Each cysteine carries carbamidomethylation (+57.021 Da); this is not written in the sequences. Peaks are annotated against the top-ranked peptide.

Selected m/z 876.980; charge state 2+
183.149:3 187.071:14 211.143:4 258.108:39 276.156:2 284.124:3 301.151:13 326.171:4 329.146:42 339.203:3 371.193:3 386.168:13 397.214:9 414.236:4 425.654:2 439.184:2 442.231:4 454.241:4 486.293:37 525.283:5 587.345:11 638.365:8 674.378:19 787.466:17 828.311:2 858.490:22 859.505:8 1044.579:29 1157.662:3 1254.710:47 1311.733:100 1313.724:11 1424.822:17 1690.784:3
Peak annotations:
internal PL-28 183.149
b2 187.071
internal PL 211.143
b3 258.108
y2 276.156
a4 301.151
b4 329.146
internal AIGP 339.203
a5 414.236
b5 442.231
y4 486.293
y5 587.345
y6 674.378
y7 787.466
y8 858.490
y9 1044.579
y10 1157.662
y11 1254.710
y12 1311.733
y13 1424.822
Proposed peptide: GEAAIGPLWAISTPLEK
Posterior probability: 99%
Formula: C81H129N19O24
Theoretical neutral mass: 1751.9458 Da
Backbone bonds with an ion: 13 of 16
From protein: Protein-associating with the carboxyl-terminal domain of ezrin (LOC113492504, A0A7E5VBW5)
Position in protein: 52-68
Species: Trichoplusia ni
Observed mass: 1751.945 Da
Order not shown by the fragments: G1-E2, P14-L15, E16-K17

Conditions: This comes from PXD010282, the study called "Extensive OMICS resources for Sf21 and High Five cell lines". The study's record names Spodoptera frugiperda and Trichoplusia ni. Conditions of this sample: strain: High Five; material: cells; extract: tryptic peptides, high pH reversed-phase prefractionated; method: MaxQuant Andromeda peak list, HCD FTMS. enzyme=trypsin. Where isotope peaks gave a fragment's charge, it was converted to its singly charged m/z.